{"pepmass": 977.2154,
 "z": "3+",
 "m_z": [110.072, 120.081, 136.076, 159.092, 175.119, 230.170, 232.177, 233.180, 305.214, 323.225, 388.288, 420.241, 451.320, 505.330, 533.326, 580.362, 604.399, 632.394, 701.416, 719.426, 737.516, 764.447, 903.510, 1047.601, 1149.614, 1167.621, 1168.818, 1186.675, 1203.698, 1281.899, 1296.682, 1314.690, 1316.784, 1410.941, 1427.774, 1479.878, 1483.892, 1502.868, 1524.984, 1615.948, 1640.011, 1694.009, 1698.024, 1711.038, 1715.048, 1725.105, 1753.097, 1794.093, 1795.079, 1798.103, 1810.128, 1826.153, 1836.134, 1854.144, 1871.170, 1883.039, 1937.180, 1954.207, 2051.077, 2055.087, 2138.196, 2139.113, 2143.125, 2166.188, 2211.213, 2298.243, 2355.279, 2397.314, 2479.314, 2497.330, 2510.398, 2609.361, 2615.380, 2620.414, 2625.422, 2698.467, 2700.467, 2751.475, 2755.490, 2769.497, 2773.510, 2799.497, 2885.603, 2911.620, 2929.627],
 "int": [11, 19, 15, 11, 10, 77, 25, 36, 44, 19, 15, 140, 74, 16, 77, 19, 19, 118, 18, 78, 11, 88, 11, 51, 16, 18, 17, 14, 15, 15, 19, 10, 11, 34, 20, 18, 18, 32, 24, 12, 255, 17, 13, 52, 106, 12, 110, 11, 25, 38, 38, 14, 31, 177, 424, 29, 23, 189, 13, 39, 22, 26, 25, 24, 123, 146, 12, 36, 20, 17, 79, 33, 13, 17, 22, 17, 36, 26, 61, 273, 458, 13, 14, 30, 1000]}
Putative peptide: [+304.2071]-DLVSPSYTFLWIRPSVPSEK[+304.2071]
Confidence: near certain, 99%
Modified residues: a TMTpro tag on the N-terminus and a TMTpro tag on K20
Intensity explained: 45%
Bonds covered: 14 of 19
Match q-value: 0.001
Taxon: Python bivittatus
Measured neutral mass: 2928.624 Da
Fragment matches:
  120.08 imm F
  136.08 imm Y
  159.09 imm W
  305.21 whole tag
  420.24 b1
  451.32 y1
  505.33 a2
  533.33 b2
  580.36 y2
  604.40 a3
  632.39 b3
  701.42 b4-H2O
  719.43 b4
  764.45 y4
  903.51 b6
  1047.60 y7
  1167.62 b8
  1186.68 y8-NH3
  1203.70 y8
  1296.68 b9-H2O
  1314.69 b9
  1316.78 y9
  1427.77 b10
  1502.87 y10
  1615.95 y11
  1883.04 b13
  2138.20 a16
  2166.19 b16
  2211.21 y16
  2298.24 y17
  2397.31 y18
  2479.31 b19
  2510.40 y19
  2929.63 parent

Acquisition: The origin of the sample is Python bivittatus. Sample details: material: heart ventricle tissue; mixed: pooled feeding timepoints (TMT multiplex). Proteins were digested with trypsin. The spectra were recorded on Q Exactive HF-X. These are deconvoluted peaks, so an ion of higher charge, the precursor included, can appear at its 1+ m/z.